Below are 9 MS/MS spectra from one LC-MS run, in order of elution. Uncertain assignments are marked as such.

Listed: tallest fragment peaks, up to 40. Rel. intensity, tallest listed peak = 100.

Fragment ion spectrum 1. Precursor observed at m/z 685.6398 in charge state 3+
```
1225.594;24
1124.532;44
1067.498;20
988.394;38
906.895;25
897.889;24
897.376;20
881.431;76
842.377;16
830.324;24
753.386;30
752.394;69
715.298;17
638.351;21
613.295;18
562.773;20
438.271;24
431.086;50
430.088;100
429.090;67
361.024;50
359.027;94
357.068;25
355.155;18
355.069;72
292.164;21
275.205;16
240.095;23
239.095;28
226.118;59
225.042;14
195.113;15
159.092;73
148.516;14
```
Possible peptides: {"DKEGGNNDTGWENAEYKK": "99%"}
Peak annotations:
```
1225.594;24 (y10)
1124.532;44 (y9)
1067.498;20 (y8)
988.394;38 (b10)
906.895;25 (unassigned)
897.889;24 (y16-NH3 2+)
897.376;20 (y16-H2O 2+)
881.431;76 (y7)
842.377;16 (unassigned)
830.324;24 (b8)
753.386;30 (unassigned)
752.394;69 (y6)
715.298;17 (b7)
638.351;21 (y5)
613.295;18 (y10 2+)
562.773;20 (y9 2+)
438.271;24 (y3)
431.086;50 (unassigned)
430.088;100 (unassigned)
429.090;67 (unassigned)
361.024;50 (unassigned)
359.027;94 (unassigned)
357.068;25 (unassigned)
355.155;18 (b3-H2O)
355.069;72 (unassigned)
292.164;21 (int. YK)
275.205;16 (y2)
240.095;23 (unassigned)
239.095;28 (unassigned)
226.118;59 (b2-H2O)
225.042;14 (unassigned)
195.113;15 (unassigned)
159.092;73 (W immonium)
148.516;14 (unassigned)
```

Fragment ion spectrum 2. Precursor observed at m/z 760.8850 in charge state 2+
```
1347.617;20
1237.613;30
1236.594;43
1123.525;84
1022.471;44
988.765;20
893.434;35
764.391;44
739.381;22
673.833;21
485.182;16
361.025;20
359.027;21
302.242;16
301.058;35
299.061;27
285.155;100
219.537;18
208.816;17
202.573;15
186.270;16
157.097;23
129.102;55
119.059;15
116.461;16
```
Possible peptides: {"GVQLTEEGMTKAEK": "90%"}
Peak annotations:
```
1347.617;20 (y12-NH3)
1237.613;30 (unassigned)
1236.594;43 (y11)
1123.525;84 (y10)
1022.471;44 (y9)
988.765;20 (unassigned)
893.434;35 (y8)
764.391;44 (y7)
739.381;22 (unassigned)
673.833;21 (y12-H2O 2+)
485.182;16 (unassigned)
361.025;20 (unassigned)
359.027;21 (unassigned)
302.242;16 (unassigned)
301.058;35 (unassigned)
299.061;27 (unassigned)
285.155;100 (b3)
219.537;18 (unassigned)
208.816;17 (unassigned)
202.573;15 (unassigned)
186.270;16 (unassigned)
157.097;23 (b2)
129.102;55 (a2)
119.059;15 (unassigned)
116.461;16 (unassigned)
```

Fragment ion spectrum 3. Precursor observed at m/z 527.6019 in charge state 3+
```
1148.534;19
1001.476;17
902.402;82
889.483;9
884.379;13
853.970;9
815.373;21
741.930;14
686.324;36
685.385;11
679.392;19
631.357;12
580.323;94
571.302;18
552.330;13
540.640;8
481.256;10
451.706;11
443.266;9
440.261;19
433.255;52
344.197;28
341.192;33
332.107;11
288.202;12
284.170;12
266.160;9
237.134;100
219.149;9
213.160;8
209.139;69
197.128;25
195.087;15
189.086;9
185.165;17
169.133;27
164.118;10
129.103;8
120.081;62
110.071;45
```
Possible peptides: {"HVPVFVSEDMVGHK": "99%"}
Peak annotations:
```
1148.534;19 (y10)
1001.476;17 (y9)
902.402;82 (y8)
889.483;9 (unassigned)
884.379;13 (unassigned)
853.970;9 (unassigned)
815.373;21 (y7)
741.930;14 (unassigned)
686.324;36 (y6)
685.385;11 (unassigned)
679.392;19 (b6)
631.357;12 (unassigned)
580.323;94 (b5)
571.302;18 (y5)
552.330;13 (a5)
540.640;8 (unassigned)
481.256;10 (unassigned)
451.706;11 (y8 2+)
443.266;9 (int. VPVF)
440.261;19 (y4)
433.255;52 (b4)
344.197;28 (int. PVF)
341.192;33 (y3)
332.107;11 (int. SED)
288.202;12 (unassigned)
284.170;12 (y2)
266.160;9 (y2-H2O)
237.134;100 (b2)
219.149;9 (unassigned)
213.160;8 (unassigned)
209.139;69 (a2)
197.128;25 (int. VP)
195.087;15 (int. GH)
189.086;9 (unassigned)
185.165;17 (unassigned)
169.133;27 (int. VP-CO)
164.118;10 (unassigned)
129.103;8 (y1-H2O)
120.081;62 (F immonium)
110.071;45 (H immonium)
```

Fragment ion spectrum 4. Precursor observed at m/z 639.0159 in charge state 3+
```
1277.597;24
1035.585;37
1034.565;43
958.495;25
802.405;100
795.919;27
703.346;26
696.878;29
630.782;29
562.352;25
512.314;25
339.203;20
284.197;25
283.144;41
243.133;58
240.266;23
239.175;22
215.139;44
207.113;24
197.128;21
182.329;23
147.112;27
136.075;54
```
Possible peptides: {"IEKIVINM(ox)GVGDAVQNAK": "60%", "something unlisted": "40%"}
Peak annotations:
```
1277.597;24 (unassigned)
1035.585;37 (unassigned)
1034.565;43 (unassigned)
958.495;25 (y10)
802.405;100 (y8)
795.919;27 (unassigned)
703.346;26 (unassigned)
696.878;29 (unassigned)
630.782;29 (unassigned)
562.352;25 (unassigned)
512.314;25 (unassigned)
339.203;20 (unassigned)
284.197;25 (unassigned)
283.144;41 (unassigned)
243.133;58 (b2)
240.266;23 (unassigned)
239.175;22 (unassigned)
215.139;44 (a2)
207.113;24 (unassigned)
197.128;21 (unassigned)
182.329;23 (unassigned)
147.112;27 (y1)
136.075;54 (unassigned)
```

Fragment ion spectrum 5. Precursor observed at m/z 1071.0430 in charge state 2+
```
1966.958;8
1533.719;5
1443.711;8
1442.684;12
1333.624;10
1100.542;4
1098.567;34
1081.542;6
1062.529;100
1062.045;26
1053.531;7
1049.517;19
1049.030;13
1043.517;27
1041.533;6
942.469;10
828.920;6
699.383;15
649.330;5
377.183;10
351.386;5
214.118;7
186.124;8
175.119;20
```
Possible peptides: {"NVYLTSLHDRNETLFYR": "90%"}
Peak annotations:
```
1966.958;8 (b16)
1533.719;5 (unassigned)
1443.711;8 (unassigned)
1442.684;12 (b12)
1333.624;10 (y10-NH3)
1100.542;4 (unassigned)
1098.567;34 (y8)
1081.542;6 (y8-NH3)
1062.529;100 (p-NH3 2+)
1062.045;26 (p-H2O 2+)
1053.531;7 (unassigned)
1049.517;19 (unassigned)
1049.030;13 (unassigned)
1043.517;27 (b9)
1041.533;6 (unassigned)
942.469;10 (y7)
828.920;6 (b14 2+)
699.383;15 (y5)
649.330;5 (unassigned)
377.183;10 (b3)
351.386;5 (unassigned)
214.118;7 (b2)
186.124;8 (a2)
175.119;20 (y1)
```

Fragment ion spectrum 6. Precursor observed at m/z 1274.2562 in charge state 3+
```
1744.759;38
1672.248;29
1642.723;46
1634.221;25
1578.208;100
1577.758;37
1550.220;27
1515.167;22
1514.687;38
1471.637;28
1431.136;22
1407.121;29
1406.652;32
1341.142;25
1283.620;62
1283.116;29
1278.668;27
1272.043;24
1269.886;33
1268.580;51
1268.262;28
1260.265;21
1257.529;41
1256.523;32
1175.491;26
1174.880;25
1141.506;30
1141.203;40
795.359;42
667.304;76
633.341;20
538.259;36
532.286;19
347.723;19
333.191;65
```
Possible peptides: {"IGETHEGASQMDWMEQEQERGITITSAATTAQWK": "90%"}
Peak annotations:
```
1744.759;38 (b32 2+)
1672.248;29 (b31-NH3 2+)
1642.723;46 (unassigned)
1634.221;25 (unassigned)
1578.208;100 (unassigned)
1577.758;37 (y28 2+)
1550.220;27 (unassigned)
1515.167;22 (unassigned)
1514.687;38 (unassigned)
1471.637;28 (unassigned)
1431.136;22 (unassigned)
1407.121;29 (unassigned)
1406.652;32 (unassigned)
1341.142;25 (unassigned)
1283.620;62 (y22 2+ 13C)
1283.116;29 (y22 2+)
1278.668;27 (y12)
1272.043;24 (b22 2+)
1269.886;33 (unassigned)
1268.580;51 (p-NH3 3+)
1268.262;28 (p-H2O 3+)
1260.265;21 (unassigned)
1257.529;41 (b12 13C)
1256.523;32 (b12)
1175.491;26 (unassigned)
1174.880;25 (unassigned)
1141.506;30 (b11)
1141.203;40 (unassigned)
795.359;42 (b8)
667.304;76 (b6)
633.341;20 (y5)
538.259;36 (b5)
532.286;19 (y4)
347.723;19 (unassigned)
333.191;65 (y2)
```

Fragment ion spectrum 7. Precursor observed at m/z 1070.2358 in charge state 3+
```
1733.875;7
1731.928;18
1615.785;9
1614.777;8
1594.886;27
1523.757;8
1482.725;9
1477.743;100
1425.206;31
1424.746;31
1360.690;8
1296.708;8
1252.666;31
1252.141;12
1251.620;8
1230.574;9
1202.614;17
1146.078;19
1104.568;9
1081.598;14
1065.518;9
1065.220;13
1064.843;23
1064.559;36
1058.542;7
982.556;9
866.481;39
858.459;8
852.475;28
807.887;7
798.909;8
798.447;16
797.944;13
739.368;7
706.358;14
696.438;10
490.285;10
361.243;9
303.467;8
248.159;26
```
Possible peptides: {"IRELAIGGTAVGTGINAHPEFGELVSEEITK": "90%"}
Peak annotations:
```
1733.875;7 (unassigned)
1731.928;18 (b18)
1615.785;9 (y14 13C)
1614.777;8 (y14)
1594.886;27 (b17)
1523.757;8 (unassigned)
1482.725;9 (unassigned)
1477.743;100 (y13)
1425.206;31 (unassigned)
1424.746;31 (b28 2+)
1360.690;8 (unassigned)
1296.708;8 (b14)
1252.666;31 (unassigned)
1252.141;12 (b25 2+)
1251.620;8 (y11)
1230.574;9 (unassigned)
1202.614;17 (b24 2+)
1146.078;19 (b23 2+)
1104.568;9 (y10)
1081.598;14 (unassigned)
1065.518;9 (unassigned)
1065.220;13 (unassigned)
1064.843;23 (unassigned)
1064.559;36 (p-NH3 3+)
1058.542;7 (unassigned)
982.556;9 (b10)
866.481;39 (b18 2+)
858.459;8 (unassigned)
852.475;28 (unassigned)
807.887;7 (y14 2+)
798.909;8 (y14-H2O 2+)
798.447;16 (b17 2+ 13C)
797.944;13 (b17 2+)
739.368;7 (y13 2+)
706.358;14 (y6)
696.438;10 (b6)
490.285;10 (y4)
361.243;9 (y3)
303.467;8 (unassigned)
248.159;26 (y2)
```

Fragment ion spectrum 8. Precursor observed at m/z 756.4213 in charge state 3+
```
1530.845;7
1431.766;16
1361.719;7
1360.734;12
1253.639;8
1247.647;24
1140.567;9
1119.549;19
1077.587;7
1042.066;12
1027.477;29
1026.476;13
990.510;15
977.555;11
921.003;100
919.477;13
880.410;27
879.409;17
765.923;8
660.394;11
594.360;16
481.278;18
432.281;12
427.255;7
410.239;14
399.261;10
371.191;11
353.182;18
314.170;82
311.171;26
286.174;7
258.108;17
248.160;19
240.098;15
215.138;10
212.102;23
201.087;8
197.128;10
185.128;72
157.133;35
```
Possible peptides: {"LAEIPNVVAIKEASGDLDAITK": "99%"}
Peak annotations:
```
1530.845;7 (y15)
1431.766;16 (y14)
1361.719;7 (unassigned)
1360.734;12 (y13)
1253.639;8 (unassigned)
1247.647;24 (y12)
1140.567;9 (unassigned)
1119.549;19 (y11)
1077.587;7 (y21 2+)
1042.066;12 (y20 2+)
1027.477;29 (unassigned)
1026.476;13 (unassigned)
990.510;15 (y10)
977.555;11 (y19 2+)
921.003;100 (y18 2+)
919.477;13 (y9)
880.410;27 (unassigned)
879.409;17 (unassigned)
765.923;8 (y15 2+)
660.394;11 (y6)
594.360;16 (int. PNVVAI)
481.278;18 (int. PNVVA)
432.281;12 (y4)
427.255;7 (b4)
410.239;14 (int. PNVV)
399.261;10 (a4)
371.191;11 (unassigned)
353.182;18 (unassigned)
314.170;82 (b3)
311.171;26 (int. PNV)
286.174;7 (a3)
258.108;17 (unassigned)
248.160;19 (y2)
240.098;15 (unassigned)
215.138;10 (int. IT)
212.102;23 (int. PN)
201.087;8 (int. AE)
197.128;10 (int. IT-H2O)
185.128;72 (b2)
157.133;35 (a2)
```

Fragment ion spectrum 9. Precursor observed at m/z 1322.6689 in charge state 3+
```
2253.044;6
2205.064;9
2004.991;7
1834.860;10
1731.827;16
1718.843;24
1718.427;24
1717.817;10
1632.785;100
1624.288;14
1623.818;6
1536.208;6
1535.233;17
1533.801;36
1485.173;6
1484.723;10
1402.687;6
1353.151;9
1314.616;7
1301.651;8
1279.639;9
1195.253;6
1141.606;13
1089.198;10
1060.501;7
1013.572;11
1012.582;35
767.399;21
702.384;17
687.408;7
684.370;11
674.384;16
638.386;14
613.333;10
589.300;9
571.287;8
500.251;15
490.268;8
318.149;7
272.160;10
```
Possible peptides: {"LASLM(ox)GLPVTYVFTHDSIAVGEDGPTHEPVEQLASLR": "90%"}
Peak annotations:
```
2253.044;6 (unassigned)
2205.064;9 (y21)
2004.991;7 (y19)
1834.860;10 (y17)
1731.827;16 (unassigned)
1718.843;24 (unassigned)
1718.427;24 (unassigned)
1717.817;10 (unassigned)
1632.785;100 (y30 2+)
1624.288;14 (y30-NH3 2+)
1623.818;6 (y30-H2O 2+)
1536.208;6 (unassigned)
1535.233;17 (unassigned)
1533.801;36 (y14)
1485.173;6 (unassigned)
1484.723;10 (unassigned)
1402.687;6 (y26 2+)
1353.151;9 (y25 2+)
1314.616;7 (unassigned)
1301.651;8 (unassigned)
1279.639;9 (y24 2+)
1195.253;6 (unassigned)
1141.606;13 (y10)
1089.198;10 (unassigned)
1060.501;7 (unassigned)
1013.572;11 (unassigned)
1012.582;35 (y9)
767.399;21 (y14 2+)
702.384;17 (b7)
687.408;7 (y6)
684.370;11 (b7-H2O)
674.384;16 (a7)
638.386;14 (b7-CH4SO)
613.333;10 (unassigned)
589.300;9 (b6)
571.287;8 (b6-H2O)
500.251;15 (unassigned)
490.268;8 (unassigned)
318.149;7 (int. LM(ox)G)
272.160;10 (b3)
```

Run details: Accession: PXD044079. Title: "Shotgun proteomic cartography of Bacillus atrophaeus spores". The sample under study is from Bacillus atrophaeus ATCC 9372. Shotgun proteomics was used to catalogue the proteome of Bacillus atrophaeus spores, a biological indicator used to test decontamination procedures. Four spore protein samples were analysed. The sample: strain: ATCC 9372; material: spores; extract: SDS-PAGE single band, trypsin digest. The peptides come from proteins digested with trypsin. The mass spectrometer was Q Exactive HF.